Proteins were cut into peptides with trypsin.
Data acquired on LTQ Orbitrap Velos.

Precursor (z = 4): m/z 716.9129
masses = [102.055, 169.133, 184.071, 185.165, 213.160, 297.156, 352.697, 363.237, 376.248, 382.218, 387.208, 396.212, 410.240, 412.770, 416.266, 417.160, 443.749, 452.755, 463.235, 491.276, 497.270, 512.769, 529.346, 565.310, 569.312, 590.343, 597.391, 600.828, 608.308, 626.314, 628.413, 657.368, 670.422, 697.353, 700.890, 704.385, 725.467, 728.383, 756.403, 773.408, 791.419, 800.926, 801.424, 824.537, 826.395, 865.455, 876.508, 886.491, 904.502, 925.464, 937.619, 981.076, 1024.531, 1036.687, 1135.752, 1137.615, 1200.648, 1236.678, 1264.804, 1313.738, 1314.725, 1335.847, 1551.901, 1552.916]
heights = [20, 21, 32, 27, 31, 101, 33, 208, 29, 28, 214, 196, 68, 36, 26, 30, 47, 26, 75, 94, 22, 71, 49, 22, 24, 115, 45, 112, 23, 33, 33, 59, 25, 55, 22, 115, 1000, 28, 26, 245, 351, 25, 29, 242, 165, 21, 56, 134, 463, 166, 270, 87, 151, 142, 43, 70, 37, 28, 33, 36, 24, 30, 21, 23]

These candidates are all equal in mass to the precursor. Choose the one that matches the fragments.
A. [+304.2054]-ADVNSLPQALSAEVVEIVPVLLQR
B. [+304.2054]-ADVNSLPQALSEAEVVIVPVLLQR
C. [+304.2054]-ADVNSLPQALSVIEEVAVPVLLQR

B fits best. Matched b and y ions stand at 19 for A, 22 for B and 17 for C.

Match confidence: high, 99%
Fragment matches: imm. E at 102.055, VI-28 internal at 185.165, VI internal at 213.160, PQA internal at 297.156, y6^2 at 363.237, b1 at 376.248, LPQA internal at 410.240, y7^2 at 412.770, y3 at 416.266, SEAE internal at 417.160, b2 at 491.276, PQALS internal at 497.270, y4 at 529.346, b3 at 590.343, PQALSE internal at 626.314, y5 at 628.413, b4 at 704.385, y6 at 725.467, b5-18 at 773.408, b5 at 791.419, y7 at 824.537, a6 at 876.508, b6-18 at 886.491, b6 at 904.502, y8 at 937.619, y18^2 at 981.076, y9 at 1036.687, y10 at 1135.752, b9 at 1200.648, y23-17^2 at 1236.678, y11 at 1264.804, b10 at 1313.738, y12 at 1335.847, y14 at 1551.901, y14 iso1 at 1552.916